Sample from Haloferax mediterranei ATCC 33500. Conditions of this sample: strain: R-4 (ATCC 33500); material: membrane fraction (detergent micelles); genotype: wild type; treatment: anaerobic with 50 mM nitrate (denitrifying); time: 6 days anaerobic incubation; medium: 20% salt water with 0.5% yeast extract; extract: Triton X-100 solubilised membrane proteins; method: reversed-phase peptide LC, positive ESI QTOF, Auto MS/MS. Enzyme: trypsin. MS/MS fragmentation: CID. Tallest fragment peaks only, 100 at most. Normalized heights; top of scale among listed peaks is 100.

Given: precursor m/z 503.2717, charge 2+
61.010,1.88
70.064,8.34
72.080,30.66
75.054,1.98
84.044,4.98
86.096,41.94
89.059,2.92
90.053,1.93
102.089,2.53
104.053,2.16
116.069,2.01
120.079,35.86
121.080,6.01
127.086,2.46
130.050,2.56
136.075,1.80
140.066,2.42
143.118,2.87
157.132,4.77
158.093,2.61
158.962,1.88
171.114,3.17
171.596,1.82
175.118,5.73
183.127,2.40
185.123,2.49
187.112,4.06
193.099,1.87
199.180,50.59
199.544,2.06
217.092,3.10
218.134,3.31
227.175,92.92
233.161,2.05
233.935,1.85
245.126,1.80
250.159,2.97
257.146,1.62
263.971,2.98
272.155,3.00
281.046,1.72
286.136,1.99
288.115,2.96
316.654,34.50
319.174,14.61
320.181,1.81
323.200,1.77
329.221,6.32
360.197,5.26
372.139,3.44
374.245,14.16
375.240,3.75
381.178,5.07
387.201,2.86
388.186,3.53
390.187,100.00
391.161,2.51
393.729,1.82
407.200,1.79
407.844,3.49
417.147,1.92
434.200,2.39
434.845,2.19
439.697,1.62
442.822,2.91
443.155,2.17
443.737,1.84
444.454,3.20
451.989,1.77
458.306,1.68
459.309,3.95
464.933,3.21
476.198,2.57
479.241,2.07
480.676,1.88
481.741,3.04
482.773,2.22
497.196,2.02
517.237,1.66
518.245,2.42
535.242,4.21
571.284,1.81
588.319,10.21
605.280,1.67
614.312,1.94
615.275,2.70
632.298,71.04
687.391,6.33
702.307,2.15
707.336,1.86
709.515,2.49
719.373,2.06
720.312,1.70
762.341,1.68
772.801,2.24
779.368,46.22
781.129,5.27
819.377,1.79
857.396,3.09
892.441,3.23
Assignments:
70.064 → P immonium
86.096 → L/I immonium
120.079 → F immonium
158.093 → y(1)-NH3
175.118 → y(1)
199.180 → a(2)
227.175 → b(2)
245.126 → y(2)-NH3
316.654 → y(6)++
319.174 → y(3)
374.245 → b(3)
381.178 → y(7)-H2O++
390.187 → y(7)++
434.200 → y(4)
517.237 → y(5)-H2O
535.242 → y(5)
615.275 → y(6)-NH3
632.298 → y(6)
762.341 → y(7)-NH3
779.368 → y(7)
892.441 → y(8)
Sequence: LLFPTDGSR (prob. 99%)
Theoretical neutral mass: 1004.5291 Da | Intensity explained: 69% | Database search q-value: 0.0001 | Source protein: Universal stress protein (uspA, I3R6M7) | Species: Haloferax mediterranei | Precursor neutral mass: 1004.529 Da | Order taken from the database: G7-S8